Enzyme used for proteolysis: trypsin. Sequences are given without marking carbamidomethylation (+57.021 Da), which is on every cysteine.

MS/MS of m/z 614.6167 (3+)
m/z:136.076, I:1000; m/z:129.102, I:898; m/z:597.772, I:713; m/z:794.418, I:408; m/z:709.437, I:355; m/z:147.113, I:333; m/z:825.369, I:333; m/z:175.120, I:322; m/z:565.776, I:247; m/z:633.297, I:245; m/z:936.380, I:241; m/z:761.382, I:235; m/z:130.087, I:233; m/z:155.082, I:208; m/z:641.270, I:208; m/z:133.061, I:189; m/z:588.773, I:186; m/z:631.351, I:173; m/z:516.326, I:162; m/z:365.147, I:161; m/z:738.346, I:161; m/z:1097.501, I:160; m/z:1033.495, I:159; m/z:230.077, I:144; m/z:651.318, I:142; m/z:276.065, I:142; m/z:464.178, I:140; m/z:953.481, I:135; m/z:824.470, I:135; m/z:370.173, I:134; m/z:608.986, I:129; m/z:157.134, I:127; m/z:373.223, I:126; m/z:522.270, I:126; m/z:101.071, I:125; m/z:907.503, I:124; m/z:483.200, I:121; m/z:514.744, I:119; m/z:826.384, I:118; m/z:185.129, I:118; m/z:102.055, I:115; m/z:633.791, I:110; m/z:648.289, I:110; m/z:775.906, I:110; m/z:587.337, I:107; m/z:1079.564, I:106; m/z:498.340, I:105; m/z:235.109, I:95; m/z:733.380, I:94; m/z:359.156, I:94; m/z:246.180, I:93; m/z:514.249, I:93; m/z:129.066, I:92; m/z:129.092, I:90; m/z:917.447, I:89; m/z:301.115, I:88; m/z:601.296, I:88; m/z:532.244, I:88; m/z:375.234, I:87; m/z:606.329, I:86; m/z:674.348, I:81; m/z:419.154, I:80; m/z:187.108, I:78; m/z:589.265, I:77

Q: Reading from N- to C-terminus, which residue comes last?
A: Arginine, symbol R.

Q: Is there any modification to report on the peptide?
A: The answer is yes: oxidation on M15.

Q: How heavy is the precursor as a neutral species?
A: 1840.828 Da, calculated as (m/z − 1.00728) × 3.

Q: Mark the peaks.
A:
175.120 y1
375.234 y3
522.270 y4
651.318 y5
738.346 y6
825.369 y7
1097.501 y10
597.772 y11²⁺
633.297 y12²⁺
230.077 b3
464.178 b5
648.289 b7
674.348 y6-CH4SO
761.382 y7-CH4SO
1033.495 y10-CH4SO
565.776 y11-CH4SO²⁺
588.773 y11-H2O²⁺
589.265 y11-NH3²⁺
601.296 y12-CH4SO²⁺
370.173 int. PGSQ
101.071 immonium Q
102.055 immonium E
136.076 immonium Y

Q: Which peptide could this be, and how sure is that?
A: GGDYALAPGSQSSEM[+15.9949]SLR 99%

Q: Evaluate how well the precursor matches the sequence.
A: The theoretical m/z is 614.6160, which gives an error of +1.2 ppm.

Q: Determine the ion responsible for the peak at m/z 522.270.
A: You are looking at y4 at m/z 522.270, which corresponds to the last 4 residues (MSLR), charge 1+.